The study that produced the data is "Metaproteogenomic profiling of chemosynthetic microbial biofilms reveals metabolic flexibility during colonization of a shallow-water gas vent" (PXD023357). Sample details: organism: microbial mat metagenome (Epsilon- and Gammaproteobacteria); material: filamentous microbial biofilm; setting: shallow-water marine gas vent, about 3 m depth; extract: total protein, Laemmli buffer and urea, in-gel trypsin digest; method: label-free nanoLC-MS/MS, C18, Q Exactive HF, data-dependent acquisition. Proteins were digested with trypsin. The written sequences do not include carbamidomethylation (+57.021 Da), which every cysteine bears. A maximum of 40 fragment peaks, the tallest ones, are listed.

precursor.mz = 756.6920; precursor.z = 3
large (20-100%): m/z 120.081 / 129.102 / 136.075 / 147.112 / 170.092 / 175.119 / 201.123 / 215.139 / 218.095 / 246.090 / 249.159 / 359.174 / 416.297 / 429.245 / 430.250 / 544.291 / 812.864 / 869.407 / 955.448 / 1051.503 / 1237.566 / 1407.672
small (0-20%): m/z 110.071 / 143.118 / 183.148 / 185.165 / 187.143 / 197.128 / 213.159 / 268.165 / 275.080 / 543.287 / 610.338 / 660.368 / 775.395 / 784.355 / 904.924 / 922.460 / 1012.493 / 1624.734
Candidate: NMITALGCGIGEEFDEDKLR
Chance of being right: 99%
Modified residues: only the fixed ones
Elemental formula: C95H154N26O34S2
Calculated mass: 2267.0562 Da
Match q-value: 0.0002
Neutral mass: 2267.054 Da
Ions assigned: 120.081 F immonium, 175.119 y(1), 187.143 internal IT-CO, 197.128 internal IT-H2O, 215.139 internal IT, 218.095 a(2), 246.090 b(2), 275.080 internal GCG, 359.174 b(3), 416.297 y(3), 660.368 y(5), 775.395 y(6), 784.355 y(13)^2, 812.864 y(14)^2, 869.407 y(15)^2, 904.924 y(16)^2, 922.460 y(7), 955.448 y(17)^2, 1051.503 y(8), 1237.566 y(10), 1407.672 y(12), 1624.734 y(14)